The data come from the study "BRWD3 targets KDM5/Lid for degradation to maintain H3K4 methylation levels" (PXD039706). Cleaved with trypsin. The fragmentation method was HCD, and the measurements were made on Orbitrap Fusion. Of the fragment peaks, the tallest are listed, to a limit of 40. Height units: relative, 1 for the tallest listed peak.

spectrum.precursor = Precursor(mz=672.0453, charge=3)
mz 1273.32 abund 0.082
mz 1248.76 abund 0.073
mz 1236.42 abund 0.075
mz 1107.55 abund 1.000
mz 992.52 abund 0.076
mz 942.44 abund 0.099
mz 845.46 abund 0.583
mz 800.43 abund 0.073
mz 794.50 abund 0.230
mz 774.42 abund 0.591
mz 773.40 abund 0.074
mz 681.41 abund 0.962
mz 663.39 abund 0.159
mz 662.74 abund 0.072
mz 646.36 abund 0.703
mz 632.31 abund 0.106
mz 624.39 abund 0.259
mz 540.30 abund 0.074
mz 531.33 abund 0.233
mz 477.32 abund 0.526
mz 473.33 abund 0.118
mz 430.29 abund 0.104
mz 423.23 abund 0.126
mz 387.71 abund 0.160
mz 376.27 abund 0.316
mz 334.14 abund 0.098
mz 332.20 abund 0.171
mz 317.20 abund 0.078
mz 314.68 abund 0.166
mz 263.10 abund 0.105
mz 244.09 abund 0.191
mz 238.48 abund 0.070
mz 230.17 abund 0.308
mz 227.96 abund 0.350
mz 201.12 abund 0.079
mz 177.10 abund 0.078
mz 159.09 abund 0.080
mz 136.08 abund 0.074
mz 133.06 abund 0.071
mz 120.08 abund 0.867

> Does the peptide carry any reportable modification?
Yes, this peptide has a TMT 6/10/11-plex tag on the N-terminus and a TMT 6/10/11-plex tag on K14.

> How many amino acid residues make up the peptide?
14 residues in total.

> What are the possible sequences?
[TMT6plex]-SLTDQAFDILGFTK[TMT6plex]
Reliability: almost certain

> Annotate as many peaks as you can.
Imm-F at 120.08 | intact tag at 230.17 | int DQ at 244.09 | int FD at 263.10 | b(1) at 317.20 | int AFD at 334.14 | y(1) at 376.27 | b(2) at 430.29 | y(2) at 477.32 | b(3) at 531.33 | y(3) at 624.39 | b(4) at 646.36 | y(4) at 681.41 | b(5) at 774.42 | y(5) at 794.50 | b(6) at 845.46 | b(7) at 992.52 | b(8) at 1107.55